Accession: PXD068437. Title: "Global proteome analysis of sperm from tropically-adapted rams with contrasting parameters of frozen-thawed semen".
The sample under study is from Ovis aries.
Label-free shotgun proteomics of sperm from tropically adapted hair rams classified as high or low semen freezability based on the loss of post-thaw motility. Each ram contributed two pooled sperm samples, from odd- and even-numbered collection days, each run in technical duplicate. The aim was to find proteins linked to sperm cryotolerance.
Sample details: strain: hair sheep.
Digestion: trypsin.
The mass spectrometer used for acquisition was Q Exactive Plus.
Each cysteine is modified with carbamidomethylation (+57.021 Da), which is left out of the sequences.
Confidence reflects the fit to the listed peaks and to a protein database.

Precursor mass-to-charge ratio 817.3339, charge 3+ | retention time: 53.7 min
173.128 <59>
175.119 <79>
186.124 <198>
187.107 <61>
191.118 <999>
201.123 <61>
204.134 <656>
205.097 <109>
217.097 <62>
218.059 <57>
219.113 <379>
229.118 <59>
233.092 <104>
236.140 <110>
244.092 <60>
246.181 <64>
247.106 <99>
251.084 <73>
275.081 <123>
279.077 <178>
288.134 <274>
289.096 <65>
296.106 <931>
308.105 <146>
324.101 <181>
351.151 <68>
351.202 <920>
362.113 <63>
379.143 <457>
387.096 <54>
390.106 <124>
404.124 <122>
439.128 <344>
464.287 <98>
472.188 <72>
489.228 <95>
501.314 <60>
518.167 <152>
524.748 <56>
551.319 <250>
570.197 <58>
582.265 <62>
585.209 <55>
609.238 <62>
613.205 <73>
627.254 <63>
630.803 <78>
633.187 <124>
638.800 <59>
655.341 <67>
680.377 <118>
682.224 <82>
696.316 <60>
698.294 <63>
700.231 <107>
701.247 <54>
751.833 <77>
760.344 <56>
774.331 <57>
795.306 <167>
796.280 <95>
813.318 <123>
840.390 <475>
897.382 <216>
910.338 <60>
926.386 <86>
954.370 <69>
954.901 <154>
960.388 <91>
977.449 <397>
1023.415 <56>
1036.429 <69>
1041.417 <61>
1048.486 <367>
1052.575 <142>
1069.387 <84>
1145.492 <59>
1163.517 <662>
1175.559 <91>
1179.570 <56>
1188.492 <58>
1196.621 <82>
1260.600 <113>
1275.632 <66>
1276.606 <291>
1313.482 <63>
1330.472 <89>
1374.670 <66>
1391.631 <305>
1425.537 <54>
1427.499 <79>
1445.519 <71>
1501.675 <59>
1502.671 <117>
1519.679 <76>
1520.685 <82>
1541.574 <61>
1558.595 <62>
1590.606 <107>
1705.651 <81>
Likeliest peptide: AFCYDGGCQDIDAHCESIFGK
Match confidence: 99%
Alternative assignments: nothing close
Modifications: only the fixed ones | Chemical formula: C103H148N28O36S3 | Bonds covered: 15 of 20 | Protein's organism: Ovis aries
Assigned peaks: 173.128 internal SI-CO; 186.124 y2-H2O; 187.107 y2-NH3; 191.118 a2; 201.123 internal SI; 204.134 y2; 205.097 internal FG; 218.059 internal GC; 219.113 b2; 229.118 internal DI; 244.092 internal QD; 275.081 internal GGC; 289.096 internal CQ; 296.106 internal CY-CO; 308.105 internal FC; 324.101 internal CY; 351.151 a3; 351.202 y3; 379.143 b3; 390.106 internal DGGC; 404.124 internal CQD; 439.128 internal CYD; 464.287 y4; 489.228 y8^2; 524.748 y9^2; 551.319 y5; 582.265 y10^2; 638.800 y11^2; 696.316 y12^2; 751.833 y13-NH3^2; 760.344 y13^2; 840.390 y7; 897.382 y16^2; 954.901 y17^2; 977.449 y8; 1036.429 y18^2; 1048.486 y9; 1145.492 y10-H2O; 1163.517 y10; 1276.606 y11; 1391.631 y12; 1501.675 y13-H2O; 1502.671 y13-NH3; 1519.679 y13; 1520.685 y13 isotope